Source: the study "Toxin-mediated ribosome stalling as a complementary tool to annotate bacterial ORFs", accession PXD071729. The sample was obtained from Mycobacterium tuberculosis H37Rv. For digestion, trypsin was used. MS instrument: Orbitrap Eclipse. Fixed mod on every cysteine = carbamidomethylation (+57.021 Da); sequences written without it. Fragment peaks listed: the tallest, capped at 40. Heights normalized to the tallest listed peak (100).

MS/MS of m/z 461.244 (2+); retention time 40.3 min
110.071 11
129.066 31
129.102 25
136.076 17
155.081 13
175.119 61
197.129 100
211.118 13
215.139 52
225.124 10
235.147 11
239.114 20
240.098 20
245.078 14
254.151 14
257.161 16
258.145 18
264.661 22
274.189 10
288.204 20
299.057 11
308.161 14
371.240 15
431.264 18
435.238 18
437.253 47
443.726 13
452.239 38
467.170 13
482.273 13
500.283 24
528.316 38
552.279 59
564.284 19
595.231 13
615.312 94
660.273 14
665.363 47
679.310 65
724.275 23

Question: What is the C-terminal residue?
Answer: Residue: arginine (R).

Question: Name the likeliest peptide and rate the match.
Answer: QQIDYVR
Posterior probability: 99%

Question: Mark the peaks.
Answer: 175.119 y_1, 274.189 y_2, 437.253 y_3, 552.279 y_4, 665.363 y_5, 257.161 y_2-17, 239.114 b_2-18, 240.098 b_2-17, 452.239 parent-18^2+, 136.076 imm. Y

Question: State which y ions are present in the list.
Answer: y1, y2, y3, y4 and y5.

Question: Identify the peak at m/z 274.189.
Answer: m/z 274.189 corresponds to y_2, i.e. the last 2 residues (VR), charge 1+.